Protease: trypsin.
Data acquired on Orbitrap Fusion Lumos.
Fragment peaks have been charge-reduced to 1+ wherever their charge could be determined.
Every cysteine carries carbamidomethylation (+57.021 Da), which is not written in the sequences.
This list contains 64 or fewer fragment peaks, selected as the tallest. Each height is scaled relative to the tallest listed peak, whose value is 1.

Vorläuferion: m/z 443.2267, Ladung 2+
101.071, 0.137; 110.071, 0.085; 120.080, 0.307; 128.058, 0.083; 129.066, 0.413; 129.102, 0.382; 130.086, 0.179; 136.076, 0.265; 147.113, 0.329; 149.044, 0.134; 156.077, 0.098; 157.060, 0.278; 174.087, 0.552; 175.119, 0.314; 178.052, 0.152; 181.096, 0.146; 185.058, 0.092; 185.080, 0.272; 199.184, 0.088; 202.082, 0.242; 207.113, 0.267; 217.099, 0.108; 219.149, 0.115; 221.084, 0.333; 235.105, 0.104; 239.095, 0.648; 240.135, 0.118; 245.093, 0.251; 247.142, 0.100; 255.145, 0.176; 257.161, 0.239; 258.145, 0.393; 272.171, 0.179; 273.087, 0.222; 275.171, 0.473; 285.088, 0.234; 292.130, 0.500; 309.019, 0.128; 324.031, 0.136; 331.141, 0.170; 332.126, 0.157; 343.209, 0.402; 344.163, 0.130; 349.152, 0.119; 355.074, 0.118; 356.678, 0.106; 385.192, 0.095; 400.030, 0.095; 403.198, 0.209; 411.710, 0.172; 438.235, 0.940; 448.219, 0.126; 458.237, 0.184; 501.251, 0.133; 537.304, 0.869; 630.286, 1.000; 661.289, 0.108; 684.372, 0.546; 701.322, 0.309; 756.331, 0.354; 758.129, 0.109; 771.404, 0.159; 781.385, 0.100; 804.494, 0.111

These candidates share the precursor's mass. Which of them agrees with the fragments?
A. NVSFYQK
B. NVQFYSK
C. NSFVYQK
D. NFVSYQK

Candidate C. b and y ions matched in the spectrum: 5 for A, 2 for B, 9 for C and 5 for D.

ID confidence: very high, 99%
Labelled peaks: {"imm(Q)": 101.071, "imm(F)": 120.080, "y1-H2O": 129.102, "y1-NH3": 130.086, "imm(Y)": 136.076, "y1": 147.113, "a2": 174.087, "b2-NH3": 185.058, "b2": 202.082, "y2-H2O": 257.161, "y2-NH3": 258.145, "y2": 275.171, "b3-H2O": 331.141, "b3-NH3": 332.126, "b3": 349.152, "y3": 438.235, "b4": 448.219, "y4": 537.304, "y5": 684.372, "y6": 771.404}